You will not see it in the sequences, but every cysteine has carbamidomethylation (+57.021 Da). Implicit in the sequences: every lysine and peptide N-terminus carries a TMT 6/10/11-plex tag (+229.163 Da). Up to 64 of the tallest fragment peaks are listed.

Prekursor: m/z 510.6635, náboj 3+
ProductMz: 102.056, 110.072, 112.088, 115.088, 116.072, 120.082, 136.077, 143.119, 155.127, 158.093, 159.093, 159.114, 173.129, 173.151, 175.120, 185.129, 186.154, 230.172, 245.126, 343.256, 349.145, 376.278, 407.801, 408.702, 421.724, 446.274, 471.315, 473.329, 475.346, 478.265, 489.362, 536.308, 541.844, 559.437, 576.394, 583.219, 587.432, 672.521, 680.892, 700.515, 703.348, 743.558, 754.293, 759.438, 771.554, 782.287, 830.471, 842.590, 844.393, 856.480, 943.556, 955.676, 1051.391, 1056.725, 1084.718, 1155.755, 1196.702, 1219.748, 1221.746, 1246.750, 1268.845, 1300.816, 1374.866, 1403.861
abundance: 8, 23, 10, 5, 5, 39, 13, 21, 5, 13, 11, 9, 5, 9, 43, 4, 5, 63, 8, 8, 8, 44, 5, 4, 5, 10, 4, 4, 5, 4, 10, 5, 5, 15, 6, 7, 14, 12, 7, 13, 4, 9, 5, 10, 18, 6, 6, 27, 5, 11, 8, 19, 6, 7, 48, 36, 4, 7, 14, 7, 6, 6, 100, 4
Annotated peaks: whole tag 230.172, b6 1084.718, y1 175.120, b7 1155.755, b4 842.590, b5 955.676, b3 771.554, a1 559.437, b1 587.432, b2 700.515, y1-NH3 158.093, a2 672.521, y7 759.438, R-NH3 immonium 112.088, y4 446.274, a3 743.558, y2-NH3 245.126, y9 943.556, E immonium 102.056, a6 1056.725, b8 1268.845, y8 830.471
Top hit: KLAALEALSR (99%)
Chemical formula: C63[13C]8H126N16[15N]2O18
Cleavages seen: 9 of 9
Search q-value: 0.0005
Protein match: Alpha-2-macroglobulin (H16_A3676, Q0K5I8)
Organism: Cupriavidus necator

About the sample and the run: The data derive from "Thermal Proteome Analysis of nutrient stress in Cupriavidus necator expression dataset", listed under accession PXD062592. Source organism: Cupriavidus necator H16. The sample: strain: H16; material: cells. Proteins were digested with trypsin. Analysis was carried out on Q Exactive. Fragment peaks have been charge-reduced to 1+ wherever their charge could be determined.